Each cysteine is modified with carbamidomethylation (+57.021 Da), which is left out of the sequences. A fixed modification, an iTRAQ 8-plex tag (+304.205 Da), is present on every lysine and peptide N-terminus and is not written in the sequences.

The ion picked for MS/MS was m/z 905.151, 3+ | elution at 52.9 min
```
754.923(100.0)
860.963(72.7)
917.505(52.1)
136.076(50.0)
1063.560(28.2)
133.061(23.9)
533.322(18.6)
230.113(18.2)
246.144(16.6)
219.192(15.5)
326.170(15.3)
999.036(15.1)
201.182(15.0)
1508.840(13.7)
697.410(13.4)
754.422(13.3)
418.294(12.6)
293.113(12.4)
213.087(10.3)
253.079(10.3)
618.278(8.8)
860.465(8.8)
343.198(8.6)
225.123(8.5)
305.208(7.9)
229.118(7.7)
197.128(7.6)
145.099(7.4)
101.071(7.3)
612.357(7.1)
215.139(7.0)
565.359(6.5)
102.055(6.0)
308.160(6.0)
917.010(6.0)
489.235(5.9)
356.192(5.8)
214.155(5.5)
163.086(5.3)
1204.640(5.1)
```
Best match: IDKEEGLDPDLYELTQLN [near certain, 99%]
Molecular formula: C106[13C]14H193N27[15N]2O41; From protein: Leucine-rich repeat-containing protein 47-like (C7M84_018891, A0A423SG83)
Fragment assignments: 101.071 [imm Q], 102.055 [imm E], 133.061 [y1], 136.076 [imm Y], 197.128 [LT-H2O internal], 213.087 [DP internal], 215.139 [LT internal], 229.118 [y2-NH3], 230.113 [TQ internal], 246.144 [y2], 293.113 [YE internal], 326.170 [LDP internal], 343.198 [LTQ internal], 356.192 [y3-H2O], 418.294 [b1], 489.235 [PDLY internal], 533.322 [b2], 612.357 [b5++], 618.278 [PDLYE internal], 697.410 [b7++], 754.923 [b8++], 860.963 [b10++], 917.505 [b11++], 999.036 [b12++], 1063.560 [b13++], 1508.840 [b8]

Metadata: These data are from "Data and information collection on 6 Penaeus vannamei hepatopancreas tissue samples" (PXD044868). The sample was obtained from Penaeus vannamei. Conditions of this sample: material: hepatopancreas; treatment: white spot syndrome virus infection; time: 12 h post infection. Peptides were generated by digestion with trypsin. The mass spectrometer was Q Exactive HF.